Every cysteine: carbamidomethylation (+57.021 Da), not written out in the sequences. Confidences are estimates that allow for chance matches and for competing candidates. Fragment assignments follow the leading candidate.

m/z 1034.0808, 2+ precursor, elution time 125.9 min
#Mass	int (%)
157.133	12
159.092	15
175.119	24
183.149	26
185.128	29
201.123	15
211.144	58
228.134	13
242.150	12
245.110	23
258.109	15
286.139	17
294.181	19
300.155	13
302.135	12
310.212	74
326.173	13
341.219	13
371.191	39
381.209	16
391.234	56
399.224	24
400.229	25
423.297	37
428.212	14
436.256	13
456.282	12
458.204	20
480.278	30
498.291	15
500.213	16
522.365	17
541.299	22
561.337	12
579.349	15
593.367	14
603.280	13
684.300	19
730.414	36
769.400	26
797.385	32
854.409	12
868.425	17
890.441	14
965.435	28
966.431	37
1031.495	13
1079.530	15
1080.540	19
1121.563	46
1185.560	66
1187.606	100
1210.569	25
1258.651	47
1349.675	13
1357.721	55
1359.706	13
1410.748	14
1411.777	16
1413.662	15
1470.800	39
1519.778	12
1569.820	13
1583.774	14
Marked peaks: y2 +FK 294.181, y3 +P 391.234, y6 +PEI 730.414, y7 +C 890.441, y10 +PSL 1187.606, y11 +A 1258.651, y12 +V 1357.721, y13 +I 1470.800, b5 498.291, b5-H2O 480.278, b6-H2O 579.349, int(STP) 286.139, int(PLV) 310.212, int(STPL) 399.224, int(PLVI) 423.297, int(PSLC) 458.204, int(LCPE) 500.213, int(PLVIV) 522.365, int(PSLCPE) 684.300
ID: VSTPLVIVAPSLCPEIPFK
Confidence: confident, 99%
Molecular formula: C97H159N21O26S; Calculated monoisotopic mass: 2066.1486 Da; Explained intensity: 41%; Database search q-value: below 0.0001; Protein match: Uncharacterized protein (SPO1226a, V5UZD1); Species: Ruegeria pomeroyi; Neutral mass: 2066.147 Da

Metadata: The study's record names Alteromonas macleodii and Ruegeria pomeroyi DSS-3. The sample: strain: DSS-3; material: cells; medium: glucose + acetate. Proteolysis: trypsin. Analysis was carried out on Orbitrap Fusion.